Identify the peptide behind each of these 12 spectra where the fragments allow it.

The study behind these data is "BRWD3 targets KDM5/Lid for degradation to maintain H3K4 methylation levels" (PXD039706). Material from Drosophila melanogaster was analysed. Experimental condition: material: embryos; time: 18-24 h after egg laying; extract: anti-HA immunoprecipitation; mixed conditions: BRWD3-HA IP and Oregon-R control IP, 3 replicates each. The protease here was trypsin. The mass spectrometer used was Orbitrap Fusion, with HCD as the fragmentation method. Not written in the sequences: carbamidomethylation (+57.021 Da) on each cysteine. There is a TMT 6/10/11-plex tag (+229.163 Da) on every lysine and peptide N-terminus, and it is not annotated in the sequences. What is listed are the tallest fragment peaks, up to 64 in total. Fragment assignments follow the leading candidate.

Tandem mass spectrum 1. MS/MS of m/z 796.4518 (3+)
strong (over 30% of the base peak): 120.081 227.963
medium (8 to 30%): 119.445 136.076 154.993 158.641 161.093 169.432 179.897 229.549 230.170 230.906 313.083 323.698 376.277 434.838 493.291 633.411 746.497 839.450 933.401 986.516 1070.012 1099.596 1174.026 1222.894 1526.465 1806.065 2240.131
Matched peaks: 120.081 imm. F | 136.076 imm. Y | 230.170 whole tag | 376.277 y1 | 633.411 y4 | 746.497 y5 | 839.450 b5 | 986.516 b6 | 1099.596 b7
First choice: AFIYDFIQSNNVLASVK
Reliability: 0.90
Cleavages seen: 6 of 16

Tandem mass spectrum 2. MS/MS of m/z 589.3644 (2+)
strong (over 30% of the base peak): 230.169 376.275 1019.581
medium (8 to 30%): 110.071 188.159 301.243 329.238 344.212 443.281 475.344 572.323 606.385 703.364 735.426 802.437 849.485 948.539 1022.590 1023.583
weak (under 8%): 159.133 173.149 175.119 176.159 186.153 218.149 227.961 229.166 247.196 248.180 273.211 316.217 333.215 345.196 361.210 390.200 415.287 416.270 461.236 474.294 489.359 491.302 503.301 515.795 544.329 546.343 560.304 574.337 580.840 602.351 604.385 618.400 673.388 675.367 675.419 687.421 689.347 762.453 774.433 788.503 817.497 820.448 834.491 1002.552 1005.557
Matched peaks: 230.169 whole tag | 376.275 y1 | 416.270 b2 | 489.359 y2 | 503.301 b3 | 580.840 parent-NH3(2+) | 618.400 y3 | 675.419 y4 | 762.453 y5 | 802.437 b6
First choice: SVSGELK
Reliability: 0.65
Not ruled out: VSSGELK (0.10)

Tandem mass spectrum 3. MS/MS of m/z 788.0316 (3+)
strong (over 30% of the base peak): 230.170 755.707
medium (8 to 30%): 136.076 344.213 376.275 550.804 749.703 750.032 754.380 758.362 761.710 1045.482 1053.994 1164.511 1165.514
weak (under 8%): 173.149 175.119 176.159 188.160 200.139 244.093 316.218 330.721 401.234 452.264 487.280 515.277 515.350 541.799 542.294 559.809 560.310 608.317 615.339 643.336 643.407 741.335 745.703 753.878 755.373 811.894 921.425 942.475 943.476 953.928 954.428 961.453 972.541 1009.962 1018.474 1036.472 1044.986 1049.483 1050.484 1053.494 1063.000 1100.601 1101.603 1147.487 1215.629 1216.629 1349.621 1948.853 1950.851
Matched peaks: no ion series assigned
First choice: no reliable match

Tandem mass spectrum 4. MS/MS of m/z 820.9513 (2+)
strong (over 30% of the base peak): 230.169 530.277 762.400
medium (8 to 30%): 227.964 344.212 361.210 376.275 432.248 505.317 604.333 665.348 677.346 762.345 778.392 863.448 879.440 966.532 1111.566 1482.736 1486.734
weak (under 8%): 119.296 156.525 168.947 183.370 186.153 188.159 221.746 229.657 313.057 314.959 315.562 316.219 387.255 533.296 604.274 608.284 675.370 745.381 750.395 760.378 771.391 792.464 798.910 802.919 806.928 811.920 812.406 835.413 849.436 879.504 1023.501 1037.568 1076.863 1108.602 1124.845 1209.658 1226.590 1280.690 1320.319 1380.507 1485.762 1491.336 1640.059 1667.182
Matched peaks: 230.169 whole tag | 361.210 b1 | 376.275 y1 | 432.248 b2 | 533.296 b3 | 1108.602 y9 | 1209.658 y10 | 1280.690 y11
First choice: MATSSSELASAK
Reliability: 0.50

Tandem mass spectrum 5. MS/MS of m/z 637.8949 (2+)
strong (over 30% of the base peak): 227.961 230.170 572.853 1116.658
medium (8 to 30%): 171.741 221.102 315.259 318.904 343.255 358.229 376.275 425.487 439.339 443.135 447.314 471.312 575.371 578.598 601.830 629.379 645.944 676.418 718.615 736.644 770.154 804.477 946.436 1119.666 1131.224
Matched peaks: 230.170 whole tag | 315.259 a1 | 343.255 b1 | 376.275 y1 | 447.314 y2 | 471.312 b2 | 575.371 y3 | 629.379 parent-NH3(2+) | 676.418 y4 | 804.477 y5
First choice: LQQTQAK
Reliability: 0.95
Cleavages seen: 6 of 6

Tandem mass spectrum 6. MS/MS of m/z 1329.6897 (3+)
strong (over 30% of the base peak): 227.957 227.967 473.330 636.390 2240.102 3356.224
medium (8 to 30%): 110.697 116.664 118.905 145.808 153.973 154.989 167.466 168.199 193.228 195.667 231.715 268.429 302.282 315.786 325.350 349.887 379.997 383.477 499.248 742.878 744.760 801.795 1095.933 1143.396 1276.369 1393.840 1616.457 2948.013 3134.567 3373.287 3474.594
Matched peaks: no ion series assigned
First choice: no peptide assigned

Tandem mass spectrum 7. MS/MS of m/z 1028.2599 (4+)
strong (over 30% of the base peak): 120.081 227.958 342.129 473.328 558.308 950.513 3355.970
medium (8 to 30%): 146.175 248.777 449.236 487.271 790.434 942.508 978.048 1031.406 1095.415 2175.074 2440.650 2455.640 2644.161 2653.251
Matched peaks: no ion series assigned
First choice: not identified

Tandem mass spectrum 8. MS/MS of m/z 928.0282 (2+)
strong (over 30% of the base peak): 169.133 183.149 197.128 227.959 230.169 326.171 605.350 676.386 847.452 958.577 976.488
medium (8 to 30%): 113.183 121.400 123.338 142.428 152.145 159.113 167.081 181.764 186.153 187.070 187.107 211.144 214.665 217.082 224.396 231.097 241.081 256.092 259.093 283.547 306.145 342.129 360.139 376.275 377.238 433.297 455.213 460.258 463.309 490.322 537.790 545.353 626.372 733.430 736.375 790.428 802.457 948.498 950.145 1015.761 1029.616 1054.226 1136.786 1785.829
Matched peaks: no ion series assigned
First choice: no peptide assigned

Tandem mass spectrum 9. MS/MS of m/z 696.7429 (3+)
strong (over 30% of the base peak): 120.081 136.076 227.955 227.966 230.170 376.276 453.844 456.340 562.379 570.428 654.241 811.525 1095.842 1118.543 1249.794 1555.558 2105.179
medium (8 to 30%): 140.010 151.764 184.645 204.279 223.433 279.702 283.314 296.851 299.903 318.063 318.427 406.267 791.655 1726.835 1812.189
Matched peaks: 230.170 whole tag | 376.276 y1 | 456.340 b2 | 562.379 y3 | 811.525 b5
First choice: LILQNMEEVLNSVK
Reliability: 0.75

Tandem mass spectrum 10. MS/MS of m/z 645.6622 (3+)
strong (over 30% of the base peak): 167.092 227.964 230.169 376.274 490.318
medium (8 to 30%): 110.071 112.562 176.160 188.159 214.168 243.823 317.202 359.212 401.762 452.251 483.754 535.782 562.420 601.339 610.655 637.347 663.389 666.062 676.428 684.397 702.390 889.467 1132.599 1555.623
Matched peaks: no ion series assigned
First choice: none found

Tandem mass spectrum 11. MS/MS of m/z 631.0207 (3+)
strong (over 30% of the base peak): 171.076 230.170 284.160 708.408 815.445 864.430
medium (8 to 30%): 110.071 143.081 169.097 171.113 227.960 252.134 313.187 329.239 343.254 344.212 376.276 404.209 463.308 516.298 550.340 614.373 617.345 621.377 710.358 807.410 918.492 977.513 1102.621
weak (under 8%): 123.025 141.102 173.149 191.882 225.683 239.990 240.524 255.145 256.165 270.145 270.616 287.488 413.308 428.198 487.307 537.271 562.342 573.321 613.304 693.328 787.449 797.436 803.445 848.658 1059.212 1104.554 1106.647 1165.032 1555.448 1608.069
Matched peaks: 230.170 whole tag | 252.134 internal TPA-H2O | 270.145 internal TPA | 344.212 b1 | 376.276 y1 | 463.308 y2 | 516.298 b3 | 550.340 y3 | 617.345 b4 | 621.377 y4 | 708.408 y5 | 787.449 a6 | 797.436 b6-H2O | 815.445 b6
First choice: NATTPTPATVSASSK
Reliability: 0.99
Cleavages seen: 9 of 14

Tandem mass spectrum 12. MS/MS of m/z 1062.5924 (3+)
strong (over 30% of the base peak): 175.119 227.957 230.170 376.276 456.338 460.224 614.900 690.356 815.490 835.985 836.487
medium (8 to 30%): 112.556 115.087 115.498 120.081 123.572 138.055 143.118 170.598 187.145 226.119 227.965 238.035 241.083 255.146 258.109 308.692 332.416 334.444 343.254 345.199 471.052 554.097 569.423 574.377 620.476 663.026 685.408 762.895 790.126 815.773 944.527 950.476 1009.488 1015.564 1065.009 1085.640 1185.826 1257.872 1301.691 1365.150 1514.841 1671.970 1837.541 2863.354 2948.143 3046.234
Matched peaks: 175.119 y1 | 230.170 whole tag | 343.254 b1 | 456.338 b2 | 569.423 b3 | 614.900 y8(2+) | 815.490 b5 | 835.985 y12(2+) | 836.487 y12(2+) iso1 | 944.527 b6 | 1015.564 b7 | 1301.691 b10
First choice: ILIMDEATANVDPETDKLIQQTIR
Reliability: 0.90
Cleavages seen: 10 of 23